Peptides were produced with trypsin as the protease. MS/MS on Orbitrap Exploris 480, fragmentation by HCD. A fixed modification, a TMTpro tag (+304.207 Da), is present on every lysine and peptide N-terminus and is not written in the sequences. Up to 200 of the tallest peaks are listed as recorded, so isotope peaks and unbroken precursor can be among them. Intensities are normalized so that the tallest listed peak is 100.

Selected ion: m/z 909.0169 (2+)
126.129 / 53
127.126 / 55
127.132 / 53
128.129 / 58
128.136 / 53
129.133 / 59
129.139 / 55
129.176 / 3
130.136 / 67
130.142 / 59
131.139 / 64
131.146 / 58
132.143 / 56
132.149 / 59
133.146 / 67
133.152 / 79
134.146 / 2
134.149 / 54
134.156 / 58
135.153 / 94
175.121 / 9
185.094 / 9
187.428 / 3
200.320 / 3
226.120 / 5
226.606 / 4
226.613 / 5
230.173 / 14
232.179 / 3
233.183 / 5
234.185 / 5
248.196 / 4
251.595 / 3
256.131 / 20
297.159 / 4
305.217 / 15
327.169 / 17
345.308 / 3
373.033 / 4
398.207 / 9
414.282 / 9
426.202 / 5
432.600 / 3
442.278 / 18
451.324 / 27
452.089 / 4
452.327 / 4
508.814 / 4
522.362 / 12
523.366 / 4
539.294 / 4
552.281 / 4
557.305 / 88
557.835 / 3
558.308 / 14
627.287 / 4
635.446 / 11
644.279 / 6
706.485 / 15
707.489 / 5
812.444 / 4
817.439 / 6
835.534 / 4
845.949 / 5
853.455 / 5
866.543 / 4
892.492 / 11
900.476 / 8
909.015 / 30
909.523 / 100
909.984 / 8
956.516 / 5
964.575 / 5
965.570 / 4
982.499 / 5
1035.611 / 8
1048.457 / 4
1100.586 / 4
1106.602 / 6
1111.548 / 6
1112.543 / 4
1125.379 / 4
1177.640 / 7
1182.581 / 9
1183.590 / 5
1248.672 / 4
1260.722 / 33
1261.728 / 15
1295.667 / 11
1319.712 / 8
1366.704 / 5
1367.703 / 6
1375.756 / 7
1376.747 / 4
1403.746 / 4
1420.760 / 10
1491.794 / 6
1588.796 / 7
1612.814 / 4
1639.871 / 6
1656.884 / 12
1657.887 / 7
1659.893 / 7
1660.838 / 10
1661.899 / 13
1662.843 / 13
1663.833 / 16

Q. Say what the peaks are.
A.
126.129  reporter
127.126  reporter
127.132  reporter
128.129  reporter
128.136  reporter
129.133  reporter
129.139  reporter
130.136  reporter
130.142  reporter
131.139  reporter
131.146  reporter
132.143  reporter
132.149  reporter
133.146  reporter
133.152  reporter
134.146  reporter
134.149  reporter
134.156  reporter
135.153  reporter
226.120  int. PQ
297.159  int. PQA
305.217  whole tag
414.282  a1
426.202  int. PQAE
442.278  b1
451.324  y1
452.327  y1 13C
522.362  y2
523.366  y2 13C
539.294  b2-18
557.305  b2
558.308  b2 13C
635.446  y3
706.485  y4
707.489  y4 13C
835.534  y5
853.455  b5
909.015  prec^2+
964.575  y6
965.570  y6 13C
982.499  b6
1035.611  y7
1111.548  b7
1112.543  b7 13C
1182.581  b8
1183.590  b8 13C
1260.722  y9
1261.728  y9 13C
1295.667  b9
1366.704  b10
1367.703  b10 13C
1375.756  y10

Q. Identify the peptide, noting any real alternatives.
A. HDPQAEEALAK (confidence 0.99)